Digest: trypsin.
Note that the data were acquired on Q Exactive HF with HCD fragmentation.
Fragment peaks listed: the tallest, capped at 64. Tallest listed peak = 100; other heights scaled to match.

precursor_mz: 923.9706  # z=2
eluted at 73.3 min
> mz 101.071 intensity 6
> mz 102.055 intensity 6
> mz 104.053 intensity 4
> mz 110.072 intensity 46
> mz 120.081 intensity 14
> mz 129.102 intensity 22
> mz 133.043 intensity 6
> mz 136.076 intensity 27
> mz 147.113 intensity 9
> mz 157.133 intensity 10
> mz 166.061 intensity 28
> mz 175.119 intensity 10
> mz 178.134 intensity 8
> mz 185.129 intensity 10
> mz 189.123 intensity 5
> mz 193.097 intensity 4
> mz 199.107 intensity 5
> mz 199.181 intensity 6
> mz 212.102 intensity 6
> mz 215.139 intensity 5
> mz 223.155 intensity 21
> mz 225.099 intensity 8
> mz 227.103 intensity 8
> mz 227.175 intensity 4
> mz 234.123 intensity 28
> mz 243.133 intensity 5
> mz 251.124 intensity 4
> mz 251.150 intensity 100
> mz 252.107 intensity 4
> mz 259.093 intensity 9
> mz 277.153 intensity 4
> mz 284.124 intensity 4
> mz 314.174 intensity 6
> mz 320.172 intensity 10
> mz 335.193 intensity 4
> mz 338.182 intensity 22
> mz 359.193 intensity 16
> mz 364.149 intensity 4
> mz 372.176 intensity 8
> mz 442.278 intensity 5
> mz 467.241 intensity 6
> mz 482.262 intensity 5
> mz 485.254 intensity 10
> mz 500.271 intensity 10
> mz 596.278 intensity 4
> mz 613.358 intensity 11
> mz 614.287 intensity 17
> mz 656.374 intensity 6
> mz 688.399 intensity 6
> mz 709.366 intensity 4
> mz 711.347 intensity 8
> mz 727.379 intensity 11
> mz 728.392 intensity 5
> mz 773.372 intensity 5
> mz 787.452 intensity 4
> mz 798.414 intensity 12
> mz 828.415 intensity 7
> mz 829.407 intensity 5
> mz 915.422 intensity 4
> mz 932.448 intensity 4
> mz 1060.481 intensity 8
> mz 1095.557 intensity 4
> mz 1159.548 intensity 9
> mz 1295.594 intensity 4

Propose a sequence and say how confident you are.
LHSFELAM(+15.99)DVKEELLG
Probability correct: 0.99
Other candidates: none

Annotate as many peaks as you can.
189.123: y2, 688.399: y6, 787.452: y7, 251.150: b2, 338.182: b3, 485.254: b4, 614.287: b5, 727.379: b6, 798.414: b7, 1060.481: b9, 1159.548: b10, 773.372: b13(2+), 320.172: b3-H2O, 467.241: b4-H2O, 596.278: b5-H2O, 709.366: b6-H2O, 223.155: a2, 157.133: internal LA-CO, 185.129: internal LA, 199.181: internal LL-CO, 215.139: internal EL-CO, 225.099: internal HS, 227.175: internal LL, 243.133: internal EL, 259.093: internal EE, 314.174: internal ELA, 364.149: internal SFE, 372.176: internal EEL, 500.271: internal KEEL, 102.055: immonium E, 104.053: immonium M, 110.072: immonium H, 120.081: immonium F

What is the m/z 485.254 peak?
Peak m/z 485.254 -> b4: the first 4 residues (LHSF), charge 1+.

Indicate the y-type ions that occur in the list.
y2, y6 and y7.

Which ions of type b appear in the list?
b2, b3, b4, b5, b6, b7, b9, b10 and b13.

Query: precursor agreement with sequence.
Using the theoretical m/z of 923.9664, one obtains an error of +4.5 ppm.